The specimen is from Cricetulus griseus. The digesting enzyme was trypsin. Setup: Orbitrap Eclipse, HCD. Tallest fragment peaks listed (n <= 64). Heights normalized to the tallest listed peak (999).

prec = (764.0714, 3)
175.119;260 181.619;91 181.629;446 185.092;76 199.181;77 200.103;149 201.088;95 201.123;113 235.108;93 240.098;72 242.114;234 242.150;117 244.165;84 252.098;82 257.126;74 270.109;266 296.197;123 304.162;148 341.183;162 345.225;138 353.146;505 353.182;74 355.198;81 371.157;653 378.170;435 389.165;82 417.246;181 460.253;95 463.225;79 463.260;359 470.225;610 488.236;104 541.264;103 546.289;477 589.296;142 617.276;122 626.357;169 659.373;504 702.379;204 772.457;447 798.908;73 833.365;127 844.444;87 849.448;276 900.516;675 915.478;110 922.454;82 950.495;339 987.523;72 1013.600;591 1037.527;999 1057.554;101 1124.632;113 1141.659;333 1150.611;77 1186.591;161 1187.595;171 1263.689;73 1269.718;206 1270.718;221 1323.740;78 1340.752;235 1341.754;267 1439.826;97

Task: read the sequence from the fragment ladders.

The precursor is at m/z 764.0714, its charge is 3+, and its neutral mass is 2289.192 Da.

y fragments, read from the C-terminus, starting with one water and one proton (19.018):
y1 175.119: +156.101 = R
y2 304.162: +129.043 = E
y3 417.246: +113.084 = L/I
y4 546.289: +129.043 = E
y5 659.373: +113.084 = L/I
y6 772.457: +113.084 = L/I
y7 900.516: +128.059 = Q
y8 1013.600: +113.084 = L/I
y9 1141.659: +128.059 = Q
y10 1269.718: +128.059 = Q
y11 1340.752: +71.034 = A
y12 1439.826: +99.074 = V
From the final y ion to the whole peptide (MH+): 850.37 = a gap, left open

b ladder (N-terminus first), start = proton (1.007):
b2 201.088: +200.081 = maybe A + E; order not shown
b4 389.165: +188.077 = maybe G + M, or S + T; order not shown
b5 488.236: +99.071 = V
b6 617.276: +129.040 = E

Joining the ladders at b 617.276 and y 1439.826: 234.10 = maybe A + Y, or F + S, or H + P; order not shown

Combined: (200.081 Da)(188.077 Da)VE(234.10 Da)VAQQLQLLELER. These steps give only the mass of each gap. I and L are not distinguished.

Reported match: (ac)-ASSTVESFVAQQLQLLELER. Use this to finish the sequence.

Gap 200.081 -> (ac)-AS (200.080)
Gap 188.077 -> ST (188.080)
Gap 234.10 -> SF (234.100)
Whole peptide: calculated 2289.185 Da, measured 2289.192.

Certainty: confident, 99%
Peak labels: 175.119 -> y1+, 304.162 -> y2+, 417.246 -> y3+, 546.289 -> y4+, 659.373 -> y5+, 772.457 -> y6+, 900.516 -> y7+, 1013.600 -> y8+, 1141.659 -> y9+, 1269.718 -> y10+, 1340.752 -> y11+, 1439.826 -> y12+, 201.088 -> b2+, 389.165 -> b4+, 488.236 -> b5+, 617.276 -> b6+, 1124.632 -> y9-NH3+, 626.357 -> y10-H2O++, 1323.740 -> y11-NH3+, 270.109 -> b3-H2O+, 371.157 -> b4-H2O+, 470.225 -> b5-H2O+, 833.365 -> b8-H2O+, 200.103 -> int. AQ, 201.123 -> int. TV, 235.108 -> int. SF, 242.150 -> int. QL, 257.126 -> int. QQ, 1270.718 -> y10+ 13C, 1341.754 -> y11+ 13C